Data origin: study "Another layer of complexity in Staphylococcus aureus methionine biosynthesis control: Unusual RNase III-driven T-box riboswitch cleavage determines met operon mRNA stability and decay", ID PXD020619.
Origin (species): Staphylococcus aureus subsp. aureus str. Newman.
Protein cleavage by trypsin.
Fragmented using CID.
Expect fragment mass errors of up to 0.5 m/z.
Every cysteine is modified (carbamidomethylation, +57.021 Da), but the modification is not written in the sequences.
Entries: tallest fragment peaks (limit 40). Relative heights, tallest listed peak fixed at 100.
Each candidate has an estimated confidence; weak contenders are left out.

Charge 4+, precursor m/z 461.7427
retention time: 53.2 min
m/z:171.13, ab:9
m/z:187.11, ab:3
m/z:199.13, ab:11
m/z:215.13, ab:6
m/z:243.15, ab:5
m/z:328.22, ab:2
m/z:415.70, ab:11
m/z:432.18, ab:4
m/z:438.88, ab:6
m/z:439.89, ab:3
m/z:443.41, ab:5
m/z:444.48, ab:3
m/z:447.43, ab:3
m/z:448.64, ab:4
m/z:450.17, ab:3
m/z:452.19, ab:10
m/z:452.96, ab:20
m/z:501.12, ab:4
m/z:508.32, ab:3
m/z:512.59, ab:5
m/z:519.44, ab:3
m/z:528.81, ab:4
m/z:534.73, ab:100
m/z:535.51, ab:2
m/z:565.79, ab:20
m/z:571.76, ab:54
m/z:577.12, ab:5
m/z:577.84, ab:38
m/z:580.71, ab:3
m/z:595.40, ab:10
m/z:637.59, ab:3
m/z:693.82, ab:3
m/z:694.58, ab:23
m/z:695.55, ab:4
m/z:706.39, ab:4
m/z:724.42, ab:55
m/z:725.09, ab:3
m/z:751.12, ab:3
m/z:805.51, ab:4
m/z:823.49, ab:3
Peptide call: LETINLK[+8.0142]PHDYDNQK[+8.0142] 0.95
Backbone bonds with an ion: 6 of 14
Protein: Amino acid permease (NWMN_1245, A0A0H3KCK4)
Species: Staphylococcus aureus
Precursor neutral mass: 1842.942 Da
Stretches of unproven order: E2-T3, L6-Y11, N13-K15
Marked peaks:
512.59 y4
637.59 y10²⁺
694.58 y11²⁺ +N
751.12 y12²⁺ +I
577.84 y14³⁺ +ET
571.76 b5
724.42 b12²⁺